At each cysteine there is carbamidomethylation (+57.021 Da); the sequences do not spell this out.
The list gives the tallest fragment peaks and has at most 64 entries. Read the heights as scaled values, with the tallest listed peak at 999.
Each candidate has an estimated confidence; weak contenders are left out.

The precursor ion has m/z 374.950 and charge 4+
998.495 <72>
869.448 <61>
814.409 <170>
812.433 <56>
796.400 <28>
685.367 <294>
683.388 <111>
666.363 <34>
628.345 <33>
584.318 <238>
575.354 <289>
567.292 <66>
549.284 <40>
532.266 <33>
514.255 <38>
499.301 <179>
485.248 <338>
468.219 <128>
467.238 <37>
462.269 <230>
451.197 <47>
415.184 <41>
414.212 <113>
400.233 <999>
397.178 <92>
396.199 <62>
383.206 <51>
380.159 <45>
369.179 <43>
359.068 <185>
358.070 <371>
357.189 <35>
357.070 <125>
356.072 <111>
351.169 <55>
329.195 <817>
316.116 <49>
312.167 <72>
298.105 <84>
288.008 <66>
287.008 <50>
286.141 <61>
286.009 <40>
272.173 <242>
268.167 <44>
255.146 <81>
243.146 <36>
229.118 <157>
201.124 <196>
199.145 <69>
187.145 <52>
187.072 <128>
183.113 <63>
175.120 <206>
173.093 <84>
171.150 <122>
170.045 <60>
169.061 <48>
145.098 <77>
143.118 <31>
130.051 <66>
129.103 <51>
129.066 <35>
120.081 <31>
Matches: {"KNNGAVVEGEVAGPR": "highly likely"}
Modifications: none; Molecular formula: C62H105N21O22; Calculated monoisotopic mass: 1495.7743 Da; Explained intensity: 70%; Bond coverage: 13 of 14; Organism: Homo sapiens; Neutral mass: 1495.771 Da
Identified fragments: 400.233 y4, 329.195 y3, 485.248 b5, 685.367 y7, 272.173 y2, 584.318 b6, 175.120 y1, 201.124 internal VE-CO, 499.301 y5, 814.409 y8, 229.118 internal VE, 468.219 b5-NH3, 187.072 internal EG, 171.150 internal VV-CO, 414.212 b4, 683.388 b7, 298.105 internal EGE-H2O, 255.146 y2-NH3, 998.495 b10, 312.167 y3-NH3, 199.145 internal VV, 567.292 b6-NH3, 396.199 b4-H2O, 869.448 b9, 286.141 internal VEG, 812.433 b8, 383.206 y4-NH3, 316.116 internal EGE, 169.061 internal EG-H2O, 415.184 internal VEGE, 549.284 b11^2+, 467.238 b5-H2O, 243.146 b2, 357.189 b3, 129.066 internal GA, 666.363 b7-NH3, 628.345 y6, 796.400 y8-H2O

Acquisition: The sample material stems from Homo sapiens. The protein sample was treated with trypsin for digestion. Fragmentation type: HCD.